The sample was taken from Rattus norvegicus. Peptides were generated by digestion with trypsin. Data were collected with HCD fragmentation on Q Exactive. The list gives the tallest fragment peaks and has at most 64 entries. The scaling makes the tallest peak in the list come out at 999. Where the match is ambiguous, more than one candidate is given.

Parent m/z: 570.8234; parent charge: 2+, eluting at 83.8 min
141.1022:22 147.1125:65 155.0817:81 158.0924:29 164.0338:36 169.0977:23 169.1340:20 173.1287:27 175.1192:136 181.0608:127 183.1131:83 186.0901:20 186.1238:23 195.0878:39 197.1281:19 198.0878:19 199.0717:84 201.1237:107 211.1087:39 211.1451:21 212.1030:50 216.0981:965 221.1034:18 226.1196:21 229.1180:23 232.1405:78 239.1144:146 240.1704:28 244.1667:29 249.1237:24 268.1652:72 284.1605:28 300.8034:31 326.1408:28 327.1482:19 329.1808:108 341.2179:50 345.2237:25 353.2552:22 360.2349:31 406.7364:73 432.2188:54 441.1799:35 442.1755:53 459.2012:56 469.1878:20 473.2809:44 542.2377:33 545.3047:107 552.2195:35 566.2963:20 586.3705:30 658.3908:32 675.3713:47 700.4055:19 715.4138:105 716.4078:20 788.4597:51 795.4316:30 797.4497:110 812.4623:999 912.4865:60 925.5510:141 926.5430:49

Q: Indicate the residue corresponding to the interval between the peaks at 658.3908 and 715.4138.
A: Difference 57.0230, in line with glycine (G) (residue mass 57.0215).

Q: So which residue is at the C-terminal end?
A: Arginine, written R.

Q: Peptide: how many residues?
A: Residues: 11.

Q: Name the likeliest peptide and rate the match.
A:
* SQLPGIIAEGR	0.99

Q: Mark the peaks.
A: 175.12 y1; 232.14 y2; 432.22 y4; 545.30 y5; 658.39 y6; 715.41 y7; 812.46 y8; 406.74 y8^2; 925.55 y9; 216.10 b2; 329.18 b3; 158.09 y1-NH3; 795.43 y8-NH3; 198.09 b2-H2O; 199.07 b2-NH3; 155.08 internal-PG; 211.15 internal-LP; 268.17 internal-LPG

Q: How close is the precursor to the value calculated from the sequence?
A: Theoretical m/z 570.8222; mass error +2.1 ppm.

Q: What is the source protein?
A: Antithrombin-III (rCG_45963, A6ID68), residues 350 to 360; it is shared, with other genes numbering 1.

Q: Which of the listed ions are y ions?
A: y1, y2, y4, y5, y6, y7, y8 and y9.

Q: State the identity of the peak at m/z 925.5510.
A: That peak, m/z 925.5510, is y9: the last 9 residues (LPGIIAEGR), charge 1+.